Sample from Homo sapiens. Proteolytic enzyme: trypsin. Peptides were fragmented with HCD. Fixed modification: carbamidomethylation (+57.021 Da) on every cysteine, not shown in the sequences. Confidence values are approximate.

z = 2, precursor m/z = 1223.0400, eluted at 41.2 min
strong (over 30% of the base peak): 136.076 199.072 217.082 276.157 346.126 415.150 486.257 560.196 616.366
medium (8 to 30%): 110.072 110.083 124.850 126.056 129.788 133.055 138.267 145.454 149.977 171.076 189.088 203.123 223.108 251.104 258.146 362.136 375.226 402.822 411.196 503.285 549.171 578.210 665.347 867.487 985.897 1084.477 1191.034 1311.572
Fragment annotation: {"b2": 217.082, "imm(Y)": 136.076, "y4-NH3": 486.257, "y5": 616.366, "b4-H2O": 415.150, "y2": 276.157, "b3": 346.126, "b2-H2O": 199.072, "internal SY": 251.104, "a2": 189.088, "y2-H2O": 258.146, "y4": 503.285, "y3": 375.226, "b5-H2O": 578.210, "internal SY-CO": 223.108, "imm(H)": 110.072}
Peptide call: SEESYMVQDYAQM(ox)NHIQVEK
Confidence: 60%
Also possible: SEESYM(ox)VQDYAQMNHIQVEK (confidence 30%)
Species: Homo sapiens
Neutral mass: 2444.065 Da